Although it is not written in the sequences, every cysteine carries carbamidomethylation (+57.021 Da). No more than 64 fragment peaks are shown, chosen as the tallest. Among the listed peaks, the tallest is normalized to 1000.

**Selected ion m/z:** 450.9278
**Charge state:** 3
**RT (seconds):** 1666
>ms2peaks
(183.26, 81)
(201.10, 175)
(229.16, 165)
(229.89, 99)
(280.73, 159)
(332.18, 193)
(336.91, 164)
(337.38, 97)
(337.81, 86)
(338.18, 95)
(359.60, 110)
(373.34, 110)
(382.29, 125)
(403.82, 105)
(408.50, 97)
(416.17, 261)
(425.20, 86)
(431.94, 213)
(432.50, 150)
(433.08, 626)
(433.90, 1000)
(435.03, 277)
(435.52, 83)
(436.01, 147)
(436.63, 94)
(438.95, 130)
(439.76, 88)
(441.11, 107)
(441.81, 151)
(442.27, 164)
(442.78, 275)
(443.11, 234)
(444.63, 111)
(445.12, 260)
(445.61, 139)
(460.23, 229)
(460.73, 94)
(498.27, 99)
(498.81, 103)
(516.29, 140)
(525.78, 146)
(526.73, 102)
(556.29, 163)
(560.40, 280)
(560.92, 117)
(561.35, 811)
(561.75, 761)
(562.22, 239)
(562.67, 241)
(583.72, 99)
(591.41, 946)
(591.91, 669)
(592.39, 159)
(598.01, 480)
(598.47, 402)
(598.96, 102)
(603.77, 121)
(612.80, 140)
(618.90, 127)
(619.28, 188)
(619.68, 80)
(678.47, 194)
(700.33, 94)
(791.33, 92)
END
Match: GVYKETIDIGKK
Posterior probability: 0.90
Modifications: none
Monoisotopic mass: 1349.7555 Da
Error: +4.5 ppm
Backbone bonds with an ion: 5 of 11
Precursor neutral mass: 1349.762 Da
Order taken from the database: G1-V2, K4-T6, D8-I9, G10-K12
Annotated peaks: 332.18 y3+ | 560.40 y5+ | 337.38 y6++ | 516.29 y9++ | 598.01 y10++ | 678.47 b6+ | 791.33 b7+

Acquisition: Organism(s): Arabidopsis thaliana. The study searches for proteins interacting with ARGONAUTE 1 (AGO1) in Arabidopsis seedlings grown under copper deficiency or copper sufficiency. Twin-Strep-tagged AGO1 complexes from independent transgenic lines were affinity purified and identified by tandem MS, with a TST-GFP line as a control for nonspecific binding. The sample: strain: Col-0; material: seedlings; time: 12 days growth; extract: Strep-Tactin affinity purification of TST-AGO1 complexes. Digested with trypsin. MS instrument: Orbitrap Fusion | fragmentation: CID. Fragment masses are of low resolution, good to about 0.5 m/z.